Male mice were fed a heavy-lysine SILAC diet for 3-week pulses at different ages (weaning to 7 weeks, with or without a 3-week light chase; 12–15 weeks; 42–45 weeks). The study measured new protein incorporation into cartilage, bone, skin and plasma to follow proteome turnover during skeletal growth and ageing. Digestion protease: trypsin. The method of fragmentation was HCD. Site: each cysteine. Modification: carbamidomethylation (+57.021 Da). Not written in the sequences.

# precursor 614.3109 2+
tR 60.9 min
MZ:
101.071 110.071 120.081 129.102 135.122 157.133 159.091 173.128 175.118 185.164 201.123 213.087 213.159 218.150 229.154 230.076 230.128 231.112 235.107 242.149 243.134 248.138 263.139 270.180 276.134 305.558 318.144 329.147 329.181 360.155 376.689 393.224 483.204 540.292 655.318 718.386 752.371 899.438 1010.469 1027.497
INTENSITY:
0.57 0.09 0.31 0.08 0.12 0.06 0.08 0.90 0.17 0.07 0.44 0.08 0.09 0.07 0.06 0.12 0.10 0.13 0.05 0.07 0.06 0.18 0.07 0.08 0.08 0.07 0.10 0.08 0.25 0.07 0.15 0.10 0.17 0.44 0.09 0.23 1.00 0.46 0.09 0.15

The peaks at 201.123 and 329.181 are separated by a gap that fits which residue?
The observed gap, 128.058, agrees with the residue mass of glutamine (Q), 128.059.

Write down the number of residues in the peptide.
Residues: 10.

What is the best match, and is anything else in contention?
SLQFPDFFAR (prob. 0.99)

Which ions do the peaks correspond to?
y1	175.118
y3	393.224
y4	540.292
y5	655.318
y6	752.371
y6²⁺	376.689
y7	899.438
y8	1027.497
b2	201.123
b3	329.181
y8-NH3	1010.469
a2	173.128
internal PD	213.087
internal LQ	242.149
internal QF-CO	248.138
internal QF	276.134
internal FPD	360.155
immonium Q	101.071
immonium F	120.081

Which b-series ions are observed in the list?
b2 and b3.

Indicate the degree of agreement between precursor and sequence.
Error -0.9 ppm vs. calculated m/z 614.3115.

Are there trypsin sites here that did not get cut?
No missed sites.